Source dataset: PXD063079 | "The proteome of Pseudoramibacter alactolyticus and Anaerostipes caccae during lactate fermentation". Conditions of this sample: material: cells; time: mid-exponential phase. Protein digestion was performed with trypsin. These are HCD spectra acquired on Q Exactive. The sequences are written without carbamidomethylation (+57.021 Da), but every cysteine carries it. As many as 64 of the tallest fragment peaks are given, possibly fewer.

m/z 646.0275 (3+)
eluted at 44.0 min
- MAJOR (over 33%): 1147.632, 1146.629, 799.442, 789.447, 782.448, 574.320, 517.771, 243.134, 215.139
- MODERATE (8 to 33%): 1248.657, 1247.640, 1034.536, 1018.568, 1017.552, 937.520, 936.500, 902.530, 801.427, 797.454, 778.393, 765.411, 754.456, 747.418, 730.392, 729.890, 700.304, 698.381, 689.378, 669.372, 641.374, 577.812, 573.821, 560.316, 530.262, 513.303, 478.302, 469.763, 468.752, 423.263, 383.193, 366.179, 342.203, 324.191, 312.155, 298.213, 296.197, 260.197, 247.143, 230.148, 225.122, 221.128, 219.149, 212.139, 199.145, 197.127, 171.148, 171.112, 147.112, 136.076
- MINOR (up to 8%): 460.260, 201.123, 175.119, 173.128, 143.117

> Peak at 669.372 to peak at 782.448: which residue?
For a gap of 113.076, the match is leucine or isoleucine (L/I), with residue mass 113.084.

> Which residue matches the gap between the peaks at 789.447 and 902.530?
The spacing comes out at 113.083. That corresponds to leucine or isoleucine (L/I), residue mass 113.084.

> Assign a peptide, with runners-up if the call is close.
IRDGVQLHDIPVDAFLK
Estimated confidence: very high, 99%

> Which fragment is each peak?
b9++ (517.77); b10++ (574.32); b10+ (1147.63); y7+ (789.45); b7+ (782.45); y1+ (147.11); b6+ (669.37); a7+ (754.46); internal PV (197.13); b13++ M+1 (730.39); y9+ (1017.55); b14++ (765.41); b9+ (1034.54); b13++ (729.89); internal PVDA (383.19); internal PVD (312.16); y2+ (260.20); a6+ (641.37); y12-H2O++ (689.38); y10++ (577.81); internal PVDAF (530.26); y12++ (698.38); internal LHD (366.18); y8+ (902.53); y4+ (478.30); b8++ (460.26)

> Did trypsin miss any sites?
Missed sites: 1, after R2.

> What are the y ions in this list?
y1, y2, y4, y7, y8, y9, y10 and y12.

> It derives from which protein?
Threonine--tRNA ligase (thrS, E6MF03, Pseudoramibacter alactolyticus), residues 610 to 626.